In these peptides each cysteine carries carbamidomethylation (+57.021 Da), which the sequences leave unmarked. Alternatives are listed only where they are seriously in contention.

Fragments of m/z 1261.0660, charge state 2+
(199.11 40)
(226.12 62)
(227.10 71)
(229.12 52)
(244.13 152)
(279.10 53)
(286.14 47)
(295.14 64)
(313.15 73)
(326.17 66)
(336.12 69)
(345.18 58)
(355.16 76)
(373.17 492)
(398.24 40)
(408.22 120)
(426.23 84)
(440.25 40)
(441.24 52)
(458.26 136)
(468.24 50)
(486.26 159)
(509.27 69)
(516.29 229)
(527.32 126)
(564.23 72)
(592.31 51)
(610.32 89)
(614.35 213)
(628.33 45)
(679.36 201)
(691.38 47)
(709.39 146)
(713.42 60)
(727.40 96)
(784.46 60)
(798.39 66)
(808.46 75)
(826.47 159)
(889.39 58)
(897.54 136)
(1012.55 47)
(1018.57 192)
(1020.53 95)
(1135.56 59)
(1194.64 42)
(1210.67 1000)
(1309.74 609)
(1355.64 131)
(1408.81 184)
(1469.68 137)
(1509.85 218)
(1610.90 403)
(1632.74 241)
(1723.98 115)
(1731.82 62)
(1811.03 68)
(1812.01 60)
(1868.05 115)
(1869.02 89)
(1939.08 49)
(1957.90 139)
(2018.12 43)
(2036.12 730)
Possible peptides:
- YDGLDPEVYNGYDNNIYPRPF [firm, 99%]
Calculated monoisotopic mass: 2520.1234 Da
Mass error: -2.3 ppm
Share of listed intensity explained: 17%
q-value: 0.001
Source protein: Outer membrane protein (PBR_0332, D8DXY3)
Position in protein: 1000-1020
Termini: one end was not made by the enzyme
Order not fixed by the main ion series: Y1-D2, L4-D5, P6-E7, G11-Y12, N14-I16, P18-F21
Marked peaks:
(199.11 40) (?)
(226.12 62) (?)
(227.10 71) (?)
(229.12 52) (?)
(244.13 152) (?)
(279.10 53) (b2)
(286.14 47) (?)
(295.14 64) (?)
(313.15 73) (?)
(326.17 66) (?)
(336.12 69) (b3)
(345.18 58) (?)
(355.16 76) (?)
(373.17 492) (?)
(398.24 40) (?)
(408.22 120) (?)
(426.23 84) (?)
(440.25 40) (?)
(441.24 52) (?)
(458.26 136) (?)
(468.24 50) (?)
(486.26 159) (?)
(509.27 69) (?)
(516.29 229) (y4)
(527.32 126) (?)
(564.23 72) (b5)
(592.31 51) (?)
(610.32 89) (?)
(614.35 213) (?)
(628.33 45) (?)
(679.36 201) (y5)
(691.38 47) (?)
(709.39 146) (?)
(713.42 60) (?)
(727.40 96) (?)
(784.46 60) (?)
(798.39 66) (?)
(808.46 75) (?)
(826.47 159) (?)
(889.39 58) (b8)
(897.54 136) (?)
(1012.55 47) (?)
(1018.57 192) (?)
(1020.53 95) (y8)
(1135.56 59) (y9)
(1194.64 42) (?)
(1210.67 1000) (?)
(1309.74 609) (?)
(1355.64 131) (y11)
(1408.81 184) (?)
(1469.68 137) (y12)
(1509.85 218) (?)
(1610.90 403) (?)
(1632.74 241) (y13)
(1723.98 115) (?)
(1731.82 62) (y14)
(1811.03 68) (?)
(1812.01 60) (?)
(1868.05 115) (?)
(1869.02 89) (?)
(1939.08 49) (?)
(1957.90 139) (y16)
(2018.12 43) (?)
(2036.12 730) (?)

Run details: organism=Segatella baroniae B14. The sample: strain: B14; material: cells; medium: M2-B. The proteins underwent trypsin digestion. The mass spectrometer used was Q Exactive HF, with HCD as the fragmentation method.